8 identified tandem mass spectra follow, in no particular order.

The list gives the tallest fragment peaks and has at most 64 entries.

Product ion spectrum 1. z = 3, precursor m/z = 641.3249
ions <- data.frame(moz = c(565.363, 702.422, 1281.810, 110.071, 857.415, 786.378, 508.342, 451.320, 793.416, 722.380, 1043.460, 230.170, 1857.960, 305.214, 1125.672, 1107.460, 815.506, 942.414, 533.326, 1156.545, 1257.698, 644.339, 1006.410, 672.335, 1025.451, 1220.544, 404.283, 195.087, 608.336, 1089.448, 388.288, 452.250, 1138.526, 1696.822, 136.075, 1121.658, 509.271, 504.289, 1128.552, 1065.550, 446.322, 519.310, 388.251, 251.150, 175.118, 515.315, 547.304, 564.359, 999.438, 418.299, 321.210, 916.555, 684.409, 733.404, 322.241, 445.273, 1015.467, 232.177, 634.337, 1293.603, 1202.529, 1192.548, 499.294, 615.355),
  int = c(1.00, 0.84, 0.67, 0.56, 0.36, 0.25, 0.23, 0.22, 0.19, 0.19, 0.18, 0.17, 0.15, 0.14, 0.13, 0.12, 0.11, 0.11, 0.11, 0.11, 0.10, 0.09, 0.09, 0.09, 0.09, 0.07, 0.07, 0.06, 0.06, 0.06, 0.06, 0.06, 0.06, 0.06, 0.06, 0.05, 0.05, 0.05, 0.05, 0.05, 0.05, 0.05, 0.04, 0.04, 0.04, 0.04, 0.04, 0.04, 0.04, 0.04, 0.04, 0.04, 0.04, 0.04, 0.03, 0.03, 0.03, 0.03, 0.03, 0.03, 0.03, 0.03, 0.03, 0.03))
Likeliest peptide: [+304.2071]-M[+15.9949]GYNAC[+45.9877]TLHGGK[+304.2071] (fairly high, 90%)
Neutral mass: 1920.953 Da
Interpreted peaks:
110.07	immonium H
136.08	immonium Y
195.09	HG internal
251.15	LH internal
305.21	whole tag
445.27	b2-CH4SO+
451.32	y1+
452.25	b1+
508.34	y2+
509.27	b2+
565.36	y3+
608.34	b3-CH4SO+
644.34	a3+
672.34	b3+
684.41	y4-H2O+
702.42	y4+
722.38	b4-CH4SO+
786.38	b4+
793.42	b5-CH4SO+
815.51	y5+
857.42	b5+
916.56	y6+
942.41	b6-CH4SO+
1006.41	b6+
1043.46	b7-CH4SO+
1065.55	y7+
1089.45	b7-H2O+
1107.46	b7+
1156.55	b8-CH4SO+
1192.55	a8+
1202.53	b8-H2O+
1220.54	b8+
1293.60	b9-CH4SO+

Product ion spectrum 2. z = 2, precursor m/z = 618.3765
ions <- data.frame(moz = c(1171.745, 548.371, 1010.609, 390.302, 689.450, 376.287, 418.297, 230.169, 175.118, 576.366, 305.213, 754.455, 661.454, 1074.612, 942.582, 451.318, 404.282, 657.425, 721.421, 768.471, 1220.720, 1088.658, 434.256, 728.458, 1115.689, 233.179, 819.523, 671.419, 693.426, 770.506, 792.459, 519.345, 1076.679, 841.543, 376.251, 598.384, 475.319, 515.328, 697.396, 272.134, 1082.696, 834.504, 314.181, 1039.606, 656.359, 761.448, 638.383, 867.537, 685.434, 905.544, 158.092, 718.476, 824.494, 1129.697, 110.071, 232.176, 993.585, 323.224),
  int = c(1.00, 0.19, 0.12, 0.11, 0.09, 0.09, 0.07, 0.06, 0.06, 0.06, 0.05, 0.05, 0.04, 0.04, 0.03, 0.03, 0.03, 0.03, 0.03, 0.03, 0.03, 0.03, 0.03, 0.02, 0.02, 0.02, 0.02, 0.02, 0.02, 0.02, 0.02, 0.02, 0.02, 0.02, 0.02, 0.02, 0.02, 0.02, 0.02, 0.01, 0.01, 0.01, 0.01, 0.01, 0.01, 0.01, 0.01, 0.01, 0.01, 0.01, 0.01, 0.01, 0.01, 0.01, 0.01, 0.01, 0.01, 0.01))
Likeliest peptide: [TMTpro]-IM[Oxidation]GVALVGR (fairly high, 90%)
Explained intensity: 19%
Neutral mass: 1234.738 Da
Interpreted peaks:
158.09	y1-NH3+
175.12	y1+
305.21	whole tag
314.18	y3-NH3+
390.30	a1+
418.30	b1+
515.33	y5+
657.43	b4-CH4SO+
671.42	y7+
693.43	a4+
721.42	b4+
728.46	b5-CH4SO+
754.46	y8-CH4SO+
792.46	b5+
841.54	b6-CH4SO+
905.54	b6+

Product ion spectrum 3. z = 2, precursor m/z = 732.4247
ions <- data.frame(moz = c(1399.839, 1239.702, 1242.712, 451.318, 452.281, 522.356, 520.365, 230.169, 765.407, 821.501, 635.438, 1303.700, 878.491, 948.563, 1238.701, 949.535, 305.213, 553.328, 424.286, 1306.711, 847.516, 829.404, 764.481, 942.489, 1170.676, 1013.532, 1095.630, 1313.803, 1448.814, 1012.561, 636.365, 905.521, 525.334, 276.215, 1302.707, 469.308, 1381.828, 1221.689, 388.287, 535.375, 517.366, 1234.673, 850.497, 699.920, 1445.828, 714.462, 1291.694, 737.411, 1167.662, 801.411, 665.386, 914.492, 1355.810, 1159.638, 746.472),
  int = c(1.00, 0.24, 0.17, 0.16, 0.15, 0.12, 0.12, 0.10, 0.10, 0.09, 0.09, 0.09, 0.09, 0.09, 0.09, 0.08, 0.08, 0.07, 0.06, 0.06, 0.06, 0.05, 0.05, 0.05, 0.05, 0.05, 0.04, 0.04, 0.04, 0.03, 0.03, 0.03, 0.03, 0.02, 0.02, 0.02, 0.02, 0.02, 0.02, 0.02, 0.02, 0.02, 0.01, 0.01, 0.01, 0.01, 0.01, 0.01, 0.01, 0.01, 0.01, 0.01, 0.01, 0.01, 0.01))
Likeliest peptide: [TMTpro]-FTM[Oxidation]ELAK[TMTpro] (high, 99%)
Explained intensity: 35%
Neutral mass: 1462.835 Da
Interpreted peaks:
305.21	whole tag
424.29	a1+
451.32	y1+
452.28	b1+
522.36	y2+
525.33	a2+
553.33	b2+
635.44	y3+
636.37	b3-CH4SO+
746.47	y4-H2O+
764.48	y4+
765.41	b4-CH4SO+
801.41	a4+
829.40	b4+
847.52	y5-CH4SO+
878.49	b5-CH4SO+
914.49	a5+
942.49	b5+
948.56	y6-CH4SO+
1012.56	y6+
1013.53	b6+

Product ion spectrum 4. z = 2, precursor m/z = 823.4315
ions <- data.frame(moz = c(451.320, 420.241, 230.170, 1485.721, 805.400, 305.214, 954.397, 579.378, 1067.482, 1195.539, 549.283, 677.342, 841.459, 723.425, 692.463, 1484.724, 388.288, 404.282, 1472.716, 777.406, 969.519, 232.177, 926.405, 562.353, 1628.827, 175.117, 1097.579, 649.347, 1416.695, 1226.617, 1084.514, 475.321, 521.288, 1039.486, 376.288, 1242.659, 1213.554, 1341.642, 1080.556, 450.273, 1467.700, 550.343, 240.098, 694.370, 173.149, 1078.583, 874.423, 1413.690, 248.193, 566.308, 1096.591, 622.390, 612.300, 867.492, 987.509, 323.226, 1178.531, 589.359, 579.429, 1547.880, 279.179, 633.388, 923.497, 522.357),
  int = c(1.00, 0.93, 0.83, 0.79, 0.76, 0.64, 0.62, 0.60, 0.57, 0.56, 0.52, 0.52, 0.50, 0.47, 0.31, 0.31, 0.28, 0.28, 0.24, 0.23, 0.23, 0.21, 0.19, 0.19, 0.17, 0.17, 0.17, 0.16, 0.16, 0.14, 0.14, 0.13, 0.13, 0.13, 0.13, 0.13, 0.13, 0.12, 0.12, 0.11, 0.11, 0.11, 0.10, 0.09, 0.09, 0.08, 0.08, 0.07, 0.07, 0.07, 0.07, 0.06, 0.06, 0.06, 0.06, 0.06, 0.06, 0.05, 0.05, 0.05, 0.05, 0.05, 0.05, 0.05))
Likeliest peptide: [+304.2071]-DEQQC[+45.9877]LQK[+304.2071] (fairly high, 90%)
Neutral mass: 1644.848 Da
Interpreted peaks:
305.21	whole tag
420.24	b1+
451.32	y1+
521.29	a2+
549.28	b2+
562.35	y2-NH3+
579.38	y2+
649.35	a3+
677.34	b3+
692.46	y3+
777.41	a4+
805.40	b4+
841.46	y4+
926.41	a5+
954.40	b5+
969.52	y5+
1039.49	a6+
1067.48	b6+
1080.56	y6-NH3+
1097.58	y6+
1195.54	b7+
1226.62	y7+

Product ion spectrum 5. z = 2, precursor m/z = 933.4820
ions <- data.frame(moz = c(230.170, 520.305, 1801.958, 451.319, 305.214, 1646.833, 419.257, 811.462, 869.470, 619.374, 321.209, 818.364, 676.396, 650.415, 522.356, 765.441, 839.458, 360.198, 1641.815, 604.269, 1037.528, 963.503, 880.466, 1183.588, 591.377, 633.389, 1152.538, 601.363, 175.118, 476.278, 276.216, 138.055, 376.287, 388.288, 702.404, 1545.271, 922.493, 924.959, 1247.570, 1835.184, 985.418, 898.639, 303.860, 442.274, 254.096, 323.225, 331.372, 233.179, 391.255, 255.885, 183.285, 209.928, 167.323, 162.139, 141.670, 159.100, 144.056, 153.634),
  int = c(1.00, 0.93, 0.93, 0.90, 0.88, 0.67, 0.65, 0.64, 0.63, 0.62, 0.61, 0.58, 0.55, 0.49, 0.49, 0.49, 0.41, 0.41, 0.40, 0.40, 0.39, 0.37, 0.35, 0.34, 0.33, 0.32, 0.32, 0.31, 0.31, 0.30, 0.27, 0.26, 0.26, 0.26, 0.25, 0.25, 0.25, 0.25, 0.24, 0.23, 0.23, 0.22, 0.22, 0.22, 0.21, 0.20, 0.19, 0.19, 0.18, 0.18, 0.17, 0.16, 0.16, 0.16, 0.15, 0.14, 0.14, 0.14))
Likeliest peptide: [TMTpro]-NTVGYM[Oxidation]DDQAK[TMTpro] (high, 99%)
Explained intensity: 46%
Neutral mass: 1864.949 Da
Interpreted peaks:
305.21	whole tag
419.26	b1+
451.32	y1+
520.31	b2+
522.36	y2+
591.38	a3+
601.36	b3-H2O+
619.37	b3+
633.39	y3-NH3+
650.42	y3+
676.40	b4+
765.44	y4+
811.46	a5+
839.46	b5+
880.47	y5+
922.49	b6-CH4SO+
924.96	prec-NH3++
963.50	y6-CH4SO+
1037.53	b7-CH4SO+
1183.59	y8-CH4SO+

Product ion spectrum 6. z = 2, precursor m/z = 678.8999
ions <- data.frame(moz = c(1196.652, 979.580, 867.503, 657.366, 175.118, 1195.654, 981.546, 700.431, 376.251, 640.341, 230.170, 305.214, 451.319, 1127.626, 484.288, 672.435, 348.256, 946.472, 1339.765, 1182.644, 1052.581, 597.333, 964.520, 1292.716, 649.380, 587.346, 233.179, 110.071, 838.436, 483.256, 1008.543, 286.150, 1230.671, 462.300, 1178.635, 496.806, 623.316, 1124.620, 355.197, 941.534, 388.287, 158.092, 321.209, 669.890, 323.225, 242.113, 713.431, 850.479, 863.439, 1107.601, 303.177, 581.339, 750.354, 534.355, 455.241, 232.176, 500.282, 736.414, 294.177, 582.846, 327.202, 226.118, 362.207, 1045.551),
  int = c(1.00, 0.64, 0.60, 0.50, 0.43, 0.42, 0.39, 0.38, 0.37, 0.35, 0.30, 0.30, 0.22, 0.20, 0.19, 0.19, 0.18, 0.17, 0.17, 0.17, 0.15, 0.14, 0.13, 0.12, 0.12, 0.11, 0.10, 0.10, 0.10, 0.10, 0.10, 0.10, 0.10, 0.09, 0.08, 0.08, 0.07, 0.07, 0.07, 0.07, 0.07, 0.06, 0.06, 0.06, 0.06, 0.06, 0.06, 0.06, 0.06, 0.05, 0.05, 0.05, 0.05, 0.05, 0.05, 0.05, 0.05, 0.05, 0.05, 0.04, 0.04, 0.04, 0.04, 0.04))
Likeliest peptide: [TMTpro]-ANPLPGSLQR (high, 99%)
Explained intensity: 45%
Neutral mass: 1355.785 Da
Interpreted peaks:
158.09	y1-NH3+
175.12	y1+
242.11	PGS internal
286.15	y2-NH3+
303.18	y2+
305.21	whole tag
348.26	a1+
355.20	LPGS internal
376.25	b1+
462.30	a2+
483.26	PGSLQ internal
587.35	b3+
640.34	y6-NH3+
657.37	y6+
669.89	prec-H2O++
672.44	a4+
700.43	b4+
850.48	y8-NH3+
867.50	y8+
941.53	b7+
964.52	y9-NH3+
981.55	y9+

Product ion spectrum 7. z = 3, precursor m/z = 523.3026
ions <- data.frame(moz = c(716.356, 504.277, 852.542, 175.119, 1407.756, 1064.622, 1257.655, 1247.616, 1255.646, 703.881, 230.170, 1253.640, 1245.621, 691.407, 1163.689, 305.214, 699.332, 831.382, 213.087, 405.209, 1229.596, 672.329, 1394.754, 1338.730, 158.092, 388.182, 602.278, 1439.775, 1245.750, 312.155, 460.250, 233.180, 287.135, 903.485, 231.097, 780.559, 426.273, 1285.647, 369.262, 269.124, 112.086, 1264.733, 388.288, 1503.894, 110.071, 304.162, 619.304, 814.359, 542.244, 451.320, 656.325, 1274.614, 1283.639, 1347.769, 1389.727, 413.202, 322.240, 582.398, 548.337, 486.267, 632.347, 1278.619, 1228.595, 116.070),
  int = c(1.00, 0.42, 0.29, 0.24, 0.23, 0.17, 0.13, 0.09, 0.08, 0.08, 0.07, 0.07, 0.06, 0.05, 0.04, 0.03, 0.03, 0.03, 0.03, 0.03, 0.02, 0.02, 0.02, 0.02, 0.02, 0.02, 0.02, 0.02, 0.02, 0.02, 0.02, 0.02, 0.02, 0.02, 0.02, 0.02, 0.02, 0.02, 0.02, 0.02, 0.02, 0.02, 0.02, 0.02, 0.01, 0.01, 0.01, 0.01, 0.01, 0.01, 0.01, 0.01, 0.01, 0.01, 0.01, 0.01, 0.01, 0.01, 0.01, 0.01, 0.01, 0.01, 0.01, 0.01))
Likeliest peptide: [TMTpro]-K[TMTpro]DPDVTER (high, 99%)
Explained intensity: 66%
Neutral mass: 1566.886 Da
Interpreted peaks:
112.09	immonium R-NH3
158.09	y1-NH3+
175.12	y1+
213.09	DP internal
231.10	TE internal
287.14	y2-NH3+
304.16	y2+
305.21	whole tag
312.16	PDV internal
369.26	b1++
388.18	y3-NH3+
405.21	y3+
413.20	PDVT internal
486.27	y4-H2O+
504.28	y4+
542.24	PDVTE internal
602.28	y5-NH3+
619.30	y5+
699.33	y6-NH3+
716.36	y6+
814.36	y7-NH3+
831.38	y7+
852.54	b2+
1064.62	b4+
1163.69	b5+
1264.73	b6+

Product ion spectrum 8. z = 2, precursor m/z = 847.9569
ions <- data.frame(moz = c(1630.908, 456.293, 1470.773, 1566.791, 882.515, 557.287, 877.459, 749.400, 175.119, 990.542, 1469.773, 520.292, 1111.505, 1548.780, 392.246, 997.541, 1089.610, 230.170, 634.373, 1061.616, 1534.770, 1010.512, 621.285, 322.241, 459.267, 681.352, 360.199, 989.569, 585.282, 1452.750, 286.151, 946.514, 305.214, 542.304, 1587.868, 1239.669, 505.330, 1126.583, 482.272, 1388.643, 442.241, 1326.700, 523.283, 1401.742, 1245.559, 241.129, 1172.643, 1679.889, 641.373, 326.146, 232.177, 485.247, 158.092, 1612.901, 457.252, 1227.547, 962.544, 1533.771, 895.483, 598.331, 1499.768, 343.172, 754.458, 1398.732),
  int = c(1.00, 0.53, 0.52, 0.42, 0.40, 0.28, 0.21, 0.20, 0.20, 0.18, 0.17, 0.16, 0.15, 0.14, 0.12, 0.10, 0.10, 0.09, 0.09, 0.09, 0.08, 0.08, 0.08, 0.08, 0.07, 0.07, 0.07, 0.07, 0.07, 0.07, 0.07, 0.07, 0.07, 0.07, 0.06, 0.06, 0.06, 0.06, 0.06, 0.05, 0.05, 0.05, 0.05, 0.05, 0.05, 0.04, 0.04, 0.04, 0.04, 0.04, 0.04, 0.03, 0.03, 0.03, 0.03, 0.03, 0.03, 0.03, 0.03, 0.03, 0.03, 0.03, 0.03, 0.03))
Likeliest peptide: [TMTpro]-SLEDQLVM[Oxidation]VGQR (high, 99%)
Explained intensity: 34%
Neutral mass: 1693.899 Da
Interpreted peaks:
158.09	y1-NH3+
175.12	y1+
286.15	y2-NH3+
305.21	whole tag
343.17	y3-NH3+
360.20	y3+
392.25	b1+
442.24	y4-NH3+
459.27	y4+
505.33	b2+
542.30	y5-CH4SO+
634.37	b3+
641.37	y6-CH4SO+
749.40	b4+
754.46	y7-CH4SO+
877.46	b5+
882.52	y8-CH4SO+
946.51	y8+
962.54	a6+
990.54	b6+
997.54	y9-CH4SO+
1061.62	a7+
1089.61	b7+
1126.58	y10-CH4SO+
1172.64	b8-CH4SO+
1239.67	y11-CH4SO+

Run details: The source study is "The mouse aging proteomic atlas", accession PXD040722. Biological source: Mus musculus. The digestion used trypsin. Recorded on Orbitrap Fusion Lumos.